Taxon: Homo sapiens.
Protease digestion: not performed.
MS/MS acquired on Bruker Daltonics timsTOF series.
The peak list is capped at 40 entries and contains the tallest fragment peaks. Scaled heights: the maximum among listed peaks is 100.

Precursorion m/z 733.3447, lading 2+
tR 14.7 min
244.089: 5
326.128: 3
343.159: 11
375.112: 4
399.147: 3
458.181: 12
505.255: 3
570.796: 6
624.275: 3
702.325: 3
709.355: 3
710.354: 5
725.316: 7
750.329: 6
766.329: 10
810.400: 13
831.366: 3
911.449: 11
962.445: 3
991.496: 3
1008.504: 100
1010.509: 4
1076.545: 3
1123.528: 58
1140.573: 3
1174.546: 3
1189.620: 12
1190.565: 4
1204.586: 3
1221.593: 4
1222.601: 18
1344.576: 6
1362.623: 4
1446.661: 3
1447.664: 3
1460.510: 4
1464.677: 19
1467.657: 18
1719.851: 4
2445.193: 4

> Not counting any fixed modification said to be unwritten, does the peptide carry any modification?
Nope.

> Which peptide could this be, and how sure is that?
1. NEVDPTTNSARVY, secure

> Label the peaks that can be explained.
244.089 -> b(2) | 326.128 -> b(3)-NH3 | 343.159 -> b(3) | 458.181 -> b(4) | 709.355 -> y(6) | 810.400 -> y(7) | 911.449 -> y(8) | 1008.504 -> y(9) | 1123.528 -> y(10) | 1204.586 -> y(11)-H2O | 1222.601 -> y(11)

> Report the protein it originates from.
Reduced folate transporter (SLC19A1, P41440), residues 293 to 305.

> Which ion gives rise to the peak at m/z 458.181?
m/z: 458.181 | Ion: b(4) | Description: the first 4 residues (NEVD), charge 1+

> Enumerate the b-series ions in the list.
b2, b3 and b4.

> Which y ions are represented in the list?
y6, y7, y8, y9, y10 and y11.